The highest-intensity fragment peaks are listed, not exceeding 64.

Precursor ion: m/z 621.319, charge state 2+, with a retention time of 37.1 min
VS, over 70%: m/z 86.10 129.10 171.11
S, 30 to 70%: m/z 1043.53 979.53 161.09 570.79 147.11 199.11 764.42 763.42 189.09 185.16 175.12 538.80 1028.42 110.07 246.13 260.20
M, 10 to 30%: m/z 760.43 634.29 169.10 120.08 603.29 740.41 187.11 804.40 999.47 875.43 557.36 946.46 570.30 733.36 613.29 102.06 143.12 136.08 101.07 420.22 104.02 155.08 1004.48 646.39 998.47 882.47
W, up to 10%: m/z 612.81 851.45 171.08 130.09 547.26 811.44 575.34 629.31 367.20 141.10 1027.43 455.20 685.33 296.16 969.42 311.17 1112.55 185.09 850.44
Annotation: 175.12 (y1 +R); 547.26 (y4 +PM(ox)Q); 634.29 (y5 +S); 733.36 (y6 +V); 804.40 (y7 +A); 875.43 (y8 +A); 1043.53 (y10 +PA); 570.79 (y11 2+ +P); 199.11 (b2 +TP); 296.16 (b3 +P); 367.20 (b4 +A); 570.30 (y5-CH4SO); 811.44 (y8-CH4SO); 979.53 (y10-CH4SO); 538.80 (y11-CH4SO 2+); 420.22 (b5-H2O); 171.11 (a2); 612.81 (precursor-NH3 2+); 311.17 (int. PAAA); 101.07 (Q immonium)
What it could be:
  TPPAAAVSPM(ox)QR - 0.99
Matched intensity: 36%; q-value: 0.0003; Source protein: Cytospin-A (Specc1l, Q2KN98); Organism: Mus musculus; Precursor neutral mass: 1240.623 Da

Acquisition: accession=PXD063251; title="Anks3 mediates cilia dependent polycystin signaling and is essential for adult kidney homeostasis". Origin (species): Mus musculus. Recorded for this sample: strain: Pkd1 flox/flox; Pax8rtTA; TetOCre; material: primary kidney cell culture; extract: anti-Anks3 immunoprecipitate, 75 kDa gel band. The protein sample was treated with trypsin for digestion. Mass spectrometer: Q Exactive Plus.